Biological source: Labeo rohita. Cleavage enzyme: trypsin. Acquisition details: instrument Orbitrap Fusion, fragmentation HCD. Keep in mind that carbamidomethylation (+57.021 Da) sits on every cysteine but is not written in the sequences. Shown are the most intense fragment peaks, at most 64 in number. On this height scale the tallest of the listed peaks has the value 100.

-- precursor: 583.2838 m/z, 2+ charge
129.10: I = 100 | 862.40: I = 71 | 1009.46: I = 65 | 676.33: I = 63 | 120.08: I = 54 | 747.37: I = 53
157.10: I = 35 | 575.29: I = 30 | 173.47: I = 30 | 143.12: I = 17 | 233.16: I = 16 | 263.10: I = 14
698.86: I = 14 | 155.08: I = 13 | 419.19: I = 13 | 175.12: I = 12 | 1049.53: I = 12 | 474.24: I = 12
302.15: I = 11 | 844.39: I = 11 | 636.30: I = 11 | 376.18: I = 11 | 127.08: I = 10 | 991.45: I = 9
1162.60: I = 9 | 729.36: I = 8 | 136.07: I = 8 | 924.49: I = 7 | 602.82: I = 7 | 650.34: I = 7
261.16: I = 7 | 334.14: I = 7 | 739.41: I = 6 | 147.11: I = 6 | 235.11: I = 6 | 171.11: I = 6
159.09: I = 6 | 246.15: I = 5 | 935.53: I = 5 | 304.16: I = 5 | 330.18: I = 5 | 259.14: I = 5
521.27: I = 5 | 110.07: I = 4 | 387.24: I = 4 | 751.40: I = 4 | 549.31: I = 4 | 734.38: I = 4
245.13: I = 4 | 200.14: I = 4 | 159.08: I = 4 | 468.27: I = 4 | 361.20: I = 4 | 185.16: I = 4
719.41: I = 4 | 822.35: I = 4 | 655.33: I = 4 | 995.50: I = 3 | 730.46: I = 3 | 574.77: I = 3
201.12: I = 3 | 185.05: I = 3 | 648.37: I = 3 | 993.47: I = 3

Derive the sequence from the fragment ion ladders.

Precursor neutral mass is 1164.553 Da (m/z 583.2838, charge state 2+).

y ions read from the C-terminal end; the starting point is water plus a proton (19.018):
y1 175.12: +156.10 = R
y2 246.15: +71.03 = A
y4 474.24: +228.09 = a gap (could be M + P, or N + N, in either order)
y5 575.29: +101.05 = T
y6 676.33: +101.04 = T
y7 747.37: +71.04 = A
y8 862.40: +115.03 = D
y9 1009.46: +147.06 = F
From the last y ion to the intact peptide (MH+): 156.10 = a gap (could be R, or G + V, in either order)

b ions: N-terminus first, starting mass one proton (1.007):
b(n) 157.10: +156.09 = a gap (could be R, or G + V, in either order)
b(n) 304.16: +147.06 = F
b(n) 419.19: +115.03 = D

What the steps support is <156.09>FDATT<228.09>AR; they leave the rest open.

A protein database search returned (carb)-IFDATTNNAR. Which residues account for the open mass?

Gap 156.09 -> (carb)-I (156.090)
Gap 228.09 -> NN (228.086)
The peptide's calculated mass is 1164.552 Da.

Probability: 0.85
Annotated peaks:
y1	175.12
y2	246.15
y4	474.24
y5	575.29
y6	676.33
y7	747.37
y8	862.40
y9	1009.46
b1	157.10
b2	304.16
b3	419.19
y7-H2O	729.36
y8-H2O	844.39
a1	129.10
int FD	263.10
int FDA	334.14
imm(F)	120.08